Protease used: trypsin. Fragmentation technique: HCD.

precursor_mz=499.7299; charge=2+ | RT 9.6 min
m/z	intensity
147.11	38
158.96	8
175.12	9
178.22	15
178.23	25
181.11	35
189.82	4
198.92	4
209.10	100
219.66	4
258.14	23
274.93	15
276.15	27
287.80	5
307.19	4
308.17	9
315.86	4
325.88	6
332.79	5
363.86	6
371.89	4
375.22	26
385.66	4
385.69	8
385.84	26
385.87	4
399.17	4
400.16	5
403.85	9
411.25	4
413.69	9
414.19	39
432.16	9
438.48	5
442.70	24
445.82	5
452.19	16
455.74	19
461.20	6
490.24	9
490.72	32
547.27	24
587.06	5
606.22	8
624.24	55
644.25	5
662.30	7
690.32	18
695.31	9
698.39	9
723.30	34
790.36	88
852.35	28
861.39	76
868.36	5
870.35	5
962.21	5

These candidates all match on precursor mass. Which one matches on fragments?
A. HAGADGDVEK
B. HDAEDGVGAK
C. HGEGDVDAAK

Option A.

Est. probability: 0.99
Labelled peaks: 147.11 -> y1+; 276.15 -> y2+; 375.22 -> y3+; 490.24 -> y4+; 547.27 -> y5+; 662.30 -> y6+; 790.36 -> y8+; 861.39 -> y9+; 209.10 -> b2+; 452.19 -> b5+; 624.24 -> b7+; 723.30 -> b8+; 852.35 -> b9+; 258.14 -> y2-H2O+; 606.22 -> b7-H2O+; 181.11 -> a2+; 695.31 -> a8+; 490.72 -> precursor-H2O++